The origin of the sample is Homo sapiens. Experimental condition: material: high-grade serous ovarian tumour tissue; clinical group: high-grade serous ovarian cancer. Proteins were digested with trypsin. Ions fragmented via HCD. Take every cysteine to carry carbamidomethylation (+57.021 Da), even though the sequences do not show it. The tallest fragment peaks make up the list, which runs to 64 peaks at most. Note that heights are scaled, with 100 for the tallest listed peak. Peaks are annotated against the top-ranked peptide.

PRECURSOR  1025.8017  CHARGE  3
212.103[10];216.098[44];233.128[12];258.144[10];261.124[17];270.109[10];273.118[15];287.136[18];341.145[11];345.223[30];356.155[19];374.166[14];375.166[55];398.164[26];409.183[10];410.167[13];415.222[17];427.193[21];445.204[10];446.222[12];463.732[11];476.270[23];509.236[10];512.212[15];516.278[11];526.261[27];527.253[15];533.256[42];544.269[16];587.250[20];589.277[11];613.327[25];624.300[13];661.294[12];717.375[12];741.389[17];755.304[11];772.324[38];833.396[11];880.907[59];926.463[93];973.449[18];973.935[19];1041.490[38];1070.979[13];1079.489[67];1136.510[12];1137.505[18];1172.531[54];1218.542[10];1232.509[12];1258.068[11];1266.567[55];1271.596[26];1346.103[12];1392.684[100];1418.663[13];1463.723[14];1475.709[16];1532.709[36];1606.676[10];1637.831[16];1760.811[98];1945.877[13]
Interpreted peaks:
345.223	y3 +GIR
476.270	y4 +M
613.327	y5 +H
741.389	y6 +Q
926.463	y8 +GQ
463.732	y8 2+
1041.490	y9 +D
1172.531	y10 +M
1271.596	y11 +V
1418.663	y12 +F
1475.709	y13 +G
1532.709	y14 +G
1760.811	y16 +PM
880.907	y16 2+
1945.877	y18 +GQ
973.449	y18 2+
1079.489	y20 2+ +PD
1136.510	y21 2+ +N
1266.567	y23 2+ +PY
258.144	b3 +AVS
544.269	b6 +QGT
1070.979	y20-NH3 2+
1258.068	y23-NH3 2+
526.261	b6-H2O
527.253	b6-NH3
624.300	b7-NH3
516.278	a6
212.103	int. NP
216.098	int. SQ
233.128	int. PY-CO
261.124	int. PY
270.109	int. PDG
273.118	int. SQG
287.136	int. QGT
374.166	int. SQGT
375.166	int. PYN
587.250	int. PYNPD
589.277	int. PMGGFV
Call: AVSQGTPYNPDGQPMGGFVMDGQQHMGIR
Estimated probability: 99%
Other possibilities: -
Modifications: none; Chemical formula: C130H199N39O42S3; Calculated mass: 3074.3797 Da; Error: +1.2 ppm; Share of listed intensity explained: 68%; From protein: Homeobox protein Meis1 (MEIS1, O00470); Residues: 341-369